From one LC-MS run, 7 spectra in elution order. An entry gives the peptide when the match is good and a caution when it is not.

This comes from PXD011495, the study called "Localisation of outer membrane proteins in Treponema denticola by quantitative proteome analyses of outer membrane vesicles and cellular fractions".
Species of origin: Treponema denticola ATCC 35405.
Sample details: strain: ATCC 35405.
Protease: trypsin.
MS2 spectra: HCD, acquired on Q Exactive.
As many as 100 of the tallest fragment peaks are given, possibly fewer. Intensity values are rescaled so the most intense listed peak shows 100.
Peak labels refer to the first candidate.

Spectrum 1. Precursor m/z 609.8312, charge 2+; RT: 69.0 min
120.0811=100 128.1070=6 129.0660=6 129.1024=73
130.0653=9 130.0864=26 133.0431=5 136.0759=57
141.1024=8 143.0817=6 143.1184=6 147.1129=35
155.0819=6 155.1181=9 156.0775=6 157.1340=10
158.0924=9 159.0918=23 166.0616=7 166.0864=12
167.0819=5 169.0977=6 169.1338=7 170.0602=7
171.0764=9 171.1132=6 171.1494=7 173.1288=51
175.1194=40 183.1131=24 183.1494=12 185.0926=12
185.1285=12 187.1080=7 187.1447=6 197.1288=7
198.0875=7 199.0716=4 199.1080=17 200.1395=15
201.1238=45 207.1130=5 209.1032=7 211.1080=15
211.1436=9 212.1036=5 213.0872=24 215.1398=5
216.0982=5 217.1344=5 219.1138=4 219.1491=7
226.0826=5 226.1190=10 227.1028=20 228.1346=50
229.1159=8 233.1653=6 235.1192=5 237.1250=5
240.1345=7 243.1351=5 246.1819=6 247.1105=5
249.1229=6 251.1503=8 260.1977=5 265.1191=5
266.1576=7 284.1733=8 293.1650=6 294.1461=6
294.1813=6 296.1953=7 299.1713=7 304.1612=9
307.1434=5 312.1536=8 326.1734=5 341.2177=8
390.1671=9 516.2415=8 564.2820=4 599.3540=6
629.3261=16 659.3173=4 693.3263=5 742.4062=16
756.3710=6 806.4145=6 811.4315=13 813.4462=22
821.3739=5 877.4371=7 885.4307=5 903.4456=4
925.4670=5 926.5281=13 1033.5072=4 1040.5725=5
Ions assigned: 228.1346 b2; 175.1194 y1; 813.4462 y7-CH4SO; 742.4062 y6-CH4SO; 629.3261 y5-CH4SO; 211.1080 b2-NH3; 200.1395 a2; 926.5281 y8-CH4SO; 158.0924 y1-NH3; 304.1612 y2; 516.2415 y4-CH4SO; 341.2177 b3; 877.4371 y7; 806.4145 y6; 1040.5725 y9-CH4SO; 693.3263 y5
Shortlist:
1) LNLALLM(ox)EER with an M+1 precursor - 65%

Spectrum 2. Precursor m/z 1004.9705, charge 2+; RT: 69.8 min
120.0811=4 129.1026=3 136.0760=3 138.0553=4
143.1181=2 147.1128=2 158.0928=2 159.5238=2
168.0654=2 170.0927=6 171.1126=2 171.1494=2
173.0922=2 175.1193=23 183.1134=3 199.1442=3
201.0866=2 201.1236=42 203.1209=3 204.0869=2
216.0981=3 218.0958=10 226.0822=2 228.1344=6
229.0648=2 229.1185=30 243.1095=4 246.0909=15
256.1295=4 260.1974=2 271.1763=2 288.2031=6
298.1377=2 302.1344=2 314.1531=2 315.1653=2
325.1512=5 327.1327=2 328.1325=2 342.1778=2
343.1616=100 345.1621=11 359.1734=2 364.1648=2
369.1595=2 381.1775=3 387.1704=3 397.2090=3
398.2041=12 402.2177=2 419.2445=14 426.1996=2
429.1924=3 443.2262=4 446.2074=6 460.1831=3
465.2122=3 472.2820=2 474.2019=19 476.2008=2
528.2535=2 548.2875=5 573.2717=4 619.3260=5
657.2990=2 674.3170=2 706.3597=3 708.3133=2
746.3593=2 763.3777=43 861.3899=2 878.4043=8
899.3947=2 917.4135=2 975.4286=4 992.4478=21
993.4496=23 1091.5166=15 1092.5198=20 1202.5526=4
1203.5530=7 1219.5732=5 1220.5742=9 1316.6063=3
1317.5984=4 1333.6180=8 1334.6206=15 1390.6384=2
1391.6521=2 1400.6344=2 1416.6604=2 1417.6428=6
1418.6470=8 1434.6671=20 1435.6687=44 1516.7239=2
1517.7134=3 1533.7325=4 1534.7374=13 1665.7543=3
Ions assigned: 343.1616 b3; 1435.6687 y13 13C; 763.3777 y7; 201.1236 a2; 229.1185 b2; 175.1193 y1; 993.4496 y9 13C; 992.4478 y9; 1092.5198 y10 13C; 1434.6671 y13; 474.2019 b4; 246.0909 internal-NM; 1334.6206 y12 13C; 1091.5166 y10; 419.2445 y3; 1534.7374 y14 13C; 345.1621 internal-NMV; 218.0958 internal-NM-CO; 1220.5742 y11 13C; 878.4043 y8; 1333.6180 y12; 1418.6470 y13-NH3 13C; 1203.5530 y11-NH3 13C; 288.2031 y2; 228.1344 internal-IN; 446.2074 a4; 1417.6428 y13-NH3; 1219.5732 y11; 548.2875 y4; 325.1512 b3-H2O; 619.3260 y5; 1202.5526 y11-NH3; 243.1095 internal-NQ; 975.4286 y9-NH3; 1533.7325 y14; 573.2717 b5; 443.2262 internal-VTNQ; 706.3597 y6; 216.0981 internal-TN; 359.1734 internal-INM; 271.1763 y2-NH3; 158.0928 y1-NH3; 315.1653 a3; 674.3170 b6; 201.0866 internal-AE; 402.2177 y3-NH3; 1416.6604 y13-H2O; 342.1778 internal-NQV; 899.3947 b8-NH3; 173.0922 internal-AE-CO
Shortlist:
1) DINMVTNQVNDGSAEMLR with an M+2 precursor - 98%
Matched intensity: 82% | Bonds covered: 16 of 17

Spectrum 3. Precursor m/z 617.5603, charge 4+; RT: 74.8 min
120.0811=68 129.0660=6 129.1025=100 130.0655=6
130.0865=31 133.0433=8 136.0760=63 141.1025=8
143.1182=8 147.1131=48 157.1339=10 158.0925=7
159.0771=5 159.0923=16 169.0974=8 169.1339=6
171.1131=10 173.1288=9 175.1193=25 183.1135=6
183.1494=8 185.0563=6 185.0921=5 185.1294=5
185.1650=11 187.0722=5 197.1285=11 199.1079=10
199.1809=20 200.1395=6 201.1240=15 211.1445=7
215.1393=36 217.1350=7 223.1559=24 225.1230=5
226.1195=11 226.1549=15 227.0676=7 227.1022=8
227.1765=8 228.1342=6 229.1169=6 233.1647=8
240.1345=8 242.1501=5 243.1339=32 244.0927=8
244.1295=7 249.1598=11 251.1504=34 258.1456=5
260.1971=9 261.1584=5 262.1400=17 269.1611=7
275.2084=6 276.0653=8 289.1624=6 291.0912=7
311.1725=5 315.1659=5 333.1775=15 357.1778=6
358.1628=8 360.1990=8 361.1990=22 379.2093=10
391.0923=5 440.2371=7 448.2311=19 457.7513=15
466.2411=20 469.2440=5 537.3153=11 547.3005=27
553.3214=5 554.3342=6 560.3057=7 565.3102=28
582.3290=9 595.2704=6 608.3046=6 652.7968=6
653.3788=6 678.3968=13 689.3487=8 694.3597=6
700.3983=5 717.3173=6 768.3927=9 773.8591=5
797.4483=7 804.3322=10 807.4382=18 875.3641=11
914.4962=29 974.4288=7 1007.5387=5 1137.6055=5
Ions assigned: 129.1025 y1-H2O; 147.1131 y1; 251.1504 b2; 130.0865 y1-NH3; 914.4962 y8; 565.3102 b5; 547.3005 b5-H2O; 223.1559 a2; 361.1990 b3-H2O; 466.2411 b4; 448.2311 b4-H2O; 807.4382 b7; 262.1400 y2; 333.1775 y3; 457.7513 y8++; 678.3968 b6; 537.3153 a5; 379.2093 b3; 582.3290 internal-PKENI; 133.0433 imm(C(cam)); 689.3487 y6; 358.1628 internal-LED; 244.1295 y2-H2O; 560.3057 y5; 652.7968 y11++; 717.3173 y12++; 357.1778 internal-ENI; 469.2440 internal-PKEN; 315.1659 y3-H2O; 391.0923 internal-DC(cam)D; 773.8591 y13++
Shortlist:
1) HIQSVIEILEDC(cam)DPKENIADK with an M+1 precursor - 99%
Matched intensity: 44% | Bonds covered: 15 of 20

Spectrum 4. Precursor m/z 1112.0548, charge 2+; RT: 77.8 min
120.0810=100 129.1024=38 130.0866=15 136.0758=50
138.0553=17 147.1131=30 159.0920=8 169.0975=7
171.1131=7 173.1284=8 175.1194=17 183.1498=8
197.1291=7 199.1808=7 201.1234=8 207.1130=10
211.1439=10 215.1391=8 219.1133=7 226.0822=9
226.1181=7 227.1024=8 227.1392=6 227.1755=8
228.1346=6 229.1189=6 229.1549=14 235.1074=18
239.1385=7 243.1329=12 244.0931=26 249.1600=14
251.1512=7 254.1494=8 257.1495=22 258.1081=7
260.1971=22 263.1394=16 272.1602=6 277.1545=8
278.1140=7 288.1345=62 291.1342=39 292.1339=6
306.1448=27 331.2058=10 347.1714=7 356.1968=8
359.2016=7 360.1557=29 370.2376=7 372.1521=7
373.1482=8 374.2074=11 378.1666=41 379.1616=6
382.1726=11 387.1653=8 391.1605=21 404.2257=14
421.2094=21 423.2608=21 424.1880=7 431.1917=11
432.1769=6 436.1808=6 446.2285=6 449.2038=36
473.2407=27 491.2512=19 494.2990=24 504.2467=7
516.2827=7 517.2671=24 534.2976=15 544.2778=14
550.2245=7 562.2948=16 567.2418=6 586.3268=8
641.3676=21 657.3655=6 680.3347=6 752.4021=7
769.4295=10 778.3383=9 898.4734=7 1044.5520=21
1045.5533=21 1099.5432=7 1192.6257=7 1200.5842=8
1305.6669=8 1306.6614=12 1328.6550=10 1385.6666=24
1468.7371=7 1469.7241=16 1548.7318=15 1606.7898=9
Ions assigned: 120.0810 imm(F); 136.0758 imm(Y); 360.1557 internal-N(deam)FP; 244.0931 b2; 517.2671 y5; 391.1605 b3; 1045.5533 y10 13C; 1044.5520 y10; 175.1194 y1; 1469.7241 y13; 1306.6614 y12; 331.2058 y3; 1606.7898 y14; 226.0822 b2-H2O; 373.1482 b3-H2O; 504.2467 b4
Shortlist:
1) ENFILHYN(deam)FPPFSVGEVGR - 50%
2) ENFILHYNFPPFSVGEVGR with an M+1 precursor - 20%
A deamidated peptide is hard to tell from a heavier isotope of the unmodified one.

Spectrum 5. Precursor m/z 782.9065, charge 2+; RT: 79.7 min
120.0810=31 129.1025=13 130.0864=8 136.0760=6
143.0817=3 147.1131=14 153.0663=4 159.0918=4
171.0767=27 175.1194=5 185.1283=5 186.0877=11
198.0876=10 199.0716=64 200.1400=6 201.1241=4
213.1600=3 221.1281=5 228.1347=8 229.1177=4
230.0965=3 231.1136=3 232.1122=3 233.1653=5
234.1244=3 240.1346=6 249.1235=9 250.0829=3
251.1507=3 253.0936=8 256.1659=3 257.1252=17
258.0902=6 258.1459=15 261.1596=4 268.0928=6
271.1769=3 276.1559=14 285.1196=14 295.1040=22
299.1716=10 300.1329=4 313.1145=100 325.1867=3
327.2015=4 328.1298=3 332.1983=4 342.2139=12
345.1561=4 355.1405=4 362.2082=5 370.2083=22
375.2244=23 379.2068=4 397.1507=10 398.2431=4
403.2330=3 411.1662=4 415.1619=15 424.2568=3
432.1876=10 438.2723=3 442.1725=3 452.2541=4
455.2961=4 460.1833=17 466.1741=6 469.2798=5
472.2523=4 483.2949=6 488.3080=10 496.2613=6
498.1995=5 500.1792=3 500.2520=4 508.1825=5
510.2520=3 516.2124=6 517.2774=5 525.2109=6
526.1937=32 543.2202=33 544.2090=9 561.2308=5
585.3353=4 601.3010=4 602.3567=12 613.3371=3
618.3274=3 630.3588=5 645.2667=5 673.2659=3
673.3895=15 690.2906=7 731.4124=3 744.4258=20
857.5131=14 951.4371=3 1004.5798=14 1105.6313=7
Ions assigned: 313.1145 b3; 199.0716 b2; 543.2202 b5-H2O; 120.0810 imm(F); 171.0767 a2; 375.2244 y3; 370.2083 internal-LAAN; 295.1040 b3-H2O; 744.4258 y7; 460.1833 b4; 257.1252 internal-AAN; 258.1459 y2-H2O; 673.3895 y6; 285.1196 a3; 857.5131 y8; 276.1559 y2; 1004.5798 y9; 147.1131 y1; 129.1025 y1-H2O; 602.3567 y5; 186.0877 internal-AN; 299.1716 internal-ANI; 488.3080 y4; 432.1876 a4; 544.2090 b5-NH3; 249.1235 internal-FT; 130.0864 y1-NH3; 228.1347 internal-NI; 1105.6313 y10; 690.2906 b6-H2O; 200.1400 internal-NI-CO; 561.2308 b5; 185.1283 internal-LA; 221.1281 internal-FT-CO; 233.1653 internal-FL-CO; 362.2082 internal-TFL; 261.1596 internal-FL; 332.1983 internal-FLA; 201.1241 internal-VE-CO; 327.2015 internal-NIV; 398.2431 internal-ANIV; 229.1177 internal-VE; 213.1600 internal-IV; 231.1136 internal-FT-H2O; 442.1725 b4-H2O; 256.1659 internal-LAA; 403.2330 internal-FLAA; 143.0817 internal-AA
Shortlist:
1) (+26)-DGNFTFLAANIVEK - 90%
Matched intensity: 70% | Bonds covered: 12 of 13

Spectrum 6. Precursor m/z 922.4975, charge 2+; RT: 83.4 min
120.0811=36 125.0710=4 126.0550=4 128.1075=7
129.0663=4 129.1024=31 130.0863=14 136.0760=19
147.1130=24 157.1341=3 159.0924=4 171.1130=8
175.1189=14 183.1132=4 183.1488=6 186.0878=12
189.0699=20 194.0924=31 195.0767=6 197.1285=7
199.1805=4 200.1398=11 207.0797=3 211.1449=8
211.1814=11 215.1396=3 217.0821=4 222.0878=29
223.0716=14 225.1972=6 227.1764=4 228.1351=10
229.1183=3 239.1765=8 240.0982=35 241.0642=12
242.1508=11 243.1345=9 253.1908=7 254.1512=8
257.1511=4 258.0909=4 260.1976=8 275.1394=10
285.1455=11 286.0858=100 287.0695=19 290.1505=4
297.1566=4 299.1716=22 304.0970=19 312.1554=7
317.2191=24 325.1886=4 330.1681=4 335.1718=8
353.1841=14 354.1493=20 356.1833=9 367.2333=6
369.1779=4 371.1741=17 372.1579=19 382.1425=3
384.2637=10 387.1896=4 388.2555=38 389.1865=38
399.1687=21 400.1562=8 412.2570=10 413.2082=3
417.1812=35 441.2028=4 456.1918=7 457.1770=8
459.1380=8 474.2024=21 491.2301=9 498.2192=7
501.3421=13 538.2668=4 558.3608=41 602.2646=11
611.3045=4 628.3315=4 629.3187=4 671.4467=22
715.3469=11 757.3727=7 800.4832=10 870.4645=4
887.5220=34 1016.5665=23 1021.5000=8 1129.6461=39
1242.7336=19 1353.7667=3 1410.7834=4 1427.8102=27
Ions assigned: 286.0858 b2-H2O; 558.3608 y6; 1129.6461 y11; 388.2555 y4; 389.1865 a3; 417.1812 b3; 240.0982 b2-CH4SO; 887.5220 y9; 129.1024 y1-H2O; 1427.8102 y14; 317.2191 y3; 147.1130 y1; 1016.5665 y10; 299.1716 internal-IGQ; 671.4467 y7; 474.2024 b4; 399.1687 b3-H2O; 1242.7336 y12; 304.0970 b2; 287.0695 b2-NH3; 130.0863 y1-NH3; 353.1841 b3-CH4SO; 501.3421 y5; 186.0878 internal-GQ; 242.1508 internal-QI; 602.2646 b5; 715.3469 b6; 200.1398 internal-NI-CO; 228.1351 internal-NI; 412.2570 internal-IGQI; 800.4832 y8; 243.1345 internal-LE; 171.1130 internal-IG; 260.1976 y2; 400.1562 b3-NH3; 457.1770 b4-NH3; 456.1918 b4-H2O; 312.1554 internal-LES-H2O; 199.1805 internal-IL-CO; 1410.7834 y14-NH3; 227.1764 internal-IL; 217.0821 internal-ES; 129.0663 internal-AG; 387.1896 internal-SELG; 330.1681 internal-LES; 538.2668 b5-CH4SO; 1353.7667 y13-NH3; 215.1396 internal-LE-CO
Shortlist:
1) (ac)-M(ox)NIGQILESELGLAGLK - 80%

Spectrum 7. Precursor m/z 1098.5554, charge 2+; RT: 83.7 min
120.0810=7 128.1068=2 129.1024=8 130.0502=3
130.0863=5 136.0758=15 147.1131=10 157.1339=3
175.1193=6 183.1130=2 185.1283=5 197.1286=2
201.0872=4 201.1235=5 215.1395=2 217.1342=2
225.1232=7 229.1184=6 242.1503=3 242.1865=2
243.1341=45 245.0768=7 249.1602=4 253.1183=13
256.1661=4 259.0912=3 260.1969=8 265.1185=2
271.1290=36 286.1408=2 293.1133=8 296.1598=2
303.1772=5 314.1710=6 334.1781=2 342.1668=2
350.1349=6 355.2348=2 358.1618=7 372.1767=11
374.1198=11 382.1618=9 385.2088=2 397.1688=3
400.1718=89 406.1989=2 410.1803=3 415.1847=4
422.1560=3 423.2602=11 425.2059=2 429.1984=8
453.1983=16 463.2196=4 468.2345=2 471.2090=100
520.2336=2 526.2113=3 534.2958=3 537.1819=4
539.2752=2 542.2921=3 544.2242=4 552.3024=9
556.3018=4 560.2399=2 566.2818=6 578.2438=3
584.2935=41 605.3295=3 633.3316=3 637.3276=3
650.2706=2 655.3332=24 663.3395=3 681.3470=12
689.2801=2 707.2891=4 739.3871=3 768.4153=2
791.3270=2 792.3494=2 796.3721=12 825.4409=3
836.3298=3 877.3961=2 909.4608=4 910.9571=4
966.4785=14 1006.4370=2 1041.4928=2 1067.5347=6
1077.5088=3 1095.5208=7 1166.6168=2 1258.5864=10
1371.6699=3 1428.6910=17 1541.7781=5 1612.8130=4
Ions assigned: 471.2090 b4; 400.1718 b3; 243.1341 a2; 584.2935 b5; 271.1290 b2; 655.3332 b6; 1428.6910 y12; 453.1983 b4-H2O; 136.0758 imm(Y); 966.4785 y8; 253.1183 b2-H2O; 796.3721 y6; 681.3470 y5; 372.1767 a3; 423.2602 y3; 374.1198 internal-DEE; 147.1131 y1; 1258.5864 y10; 382.1618 b3-H2O; 552.3024 y4; 129.1024 y1-H2O; 260.1969 y2; 293.1133 internal-YE; 1095.5208 y9; 245.0768 internal-DE; 358.1618 internal-IDE; 229.1184 internal-ID; 314.1710 internal-LEA; 350.1349 internal-YEG; 566.2818 b5-H2O; 1541.7781 y13; 201.1235 internal-ID-CO; 185.1283 internal-AL; 130.0863 y1-NH3; 463.2196 internal-GLYE; 537.1819 internal-DEEY; 1612.8130 y14; 556.3018 a5; 909.4608 y7; 201.0872 internal-EA; 415.1847 internal-EGID; 256.1661 internal-ALA; 663.3395 y5-H2O; 422.1560 internal-EEY; 1371.6699 y11; 259.0912 internal-EE; 157.1339 internal-AL-CO; 242.1503 internal-AIG; 825.4409 b8; 1077.5088 y9-H2O; 534.2958 y4-H2O; 130.0502 a1; 334.1781 internal-GLY; 355.2348 internal-LAIG; 768.4153 b7; 385.2088 internal-EALA; 265.1185 internal-YE-CO; 296.1598 internal-LEA-H2O; 286.1408 internal-GID; 242.1865 y2-H2O; 406.1989 internal-LYE
Shortlist:
1) (ac)-DLEALAIGLYEGIDEEYLK - 85%
Matched intensity: 84% | Bonds covered: 17 of 18